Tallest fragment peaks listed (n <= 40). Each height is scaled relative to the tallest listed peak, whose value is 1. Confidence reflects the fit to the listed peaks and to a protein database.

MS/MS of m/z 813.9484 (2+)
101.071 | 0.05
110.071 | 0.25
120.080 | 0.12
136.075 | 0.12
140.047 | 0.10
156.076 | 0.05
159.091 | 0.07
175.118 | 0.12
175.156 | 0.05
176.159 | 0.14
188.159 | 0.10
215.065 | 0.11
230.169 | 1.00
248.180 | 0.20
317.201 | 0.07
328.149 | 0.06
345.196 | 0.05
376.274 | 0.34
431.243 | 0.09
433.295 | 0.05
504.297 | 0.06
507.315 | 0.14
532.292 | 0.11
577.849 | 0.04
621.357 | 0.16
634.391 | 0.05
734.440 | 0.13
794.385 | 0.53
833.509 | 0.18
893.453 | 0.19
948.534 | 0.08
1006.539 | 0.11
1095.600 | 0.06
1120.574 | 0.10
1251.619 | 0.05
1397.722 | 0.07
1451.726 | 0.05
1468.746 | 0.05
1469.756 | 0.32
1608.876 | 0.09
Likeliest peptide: [+229.1629]-SNTFDVLNMK[+229.1629]
Estimated probability: 99%
Mods: a TMT 6/10/11-plex tag on the N-terminus and a TMT 6/10/11-plex tag on K10
Calculated monoisotopic mass: 1625.8853 Da
Explained intensity: 62%
Backbone bonds with an ion: 9 of 9
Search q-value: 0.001
Protein: 5'-nucleotidase (NEMVEDRAFT_v1g184899, A7S2K3)
Matched peaks: 120.080: Imm-F | 230.169: tag ion | 317.201: b1 | 376.274: y1 | 431.243: b2 | 504.297: a3 | 507.315: y2 | 532.292: b3 | 621.357: y3 | 734.440: y4 | 794.385: b5 | 833.509: y5 | 893.453: b6 | 948.534: y6 | 1006.539: b7 | 1095.600: y7 | 1120.574: b8 | 1251.619: b9

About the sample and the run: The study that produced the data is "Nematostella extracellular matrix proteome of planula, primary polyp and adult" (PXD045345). Organism(s): Nematostella vectensis. Sample details: material: decellularized mesoglea (extracellular matrix). Proteins were digested with trypsin. Which instrument? Q Exactive.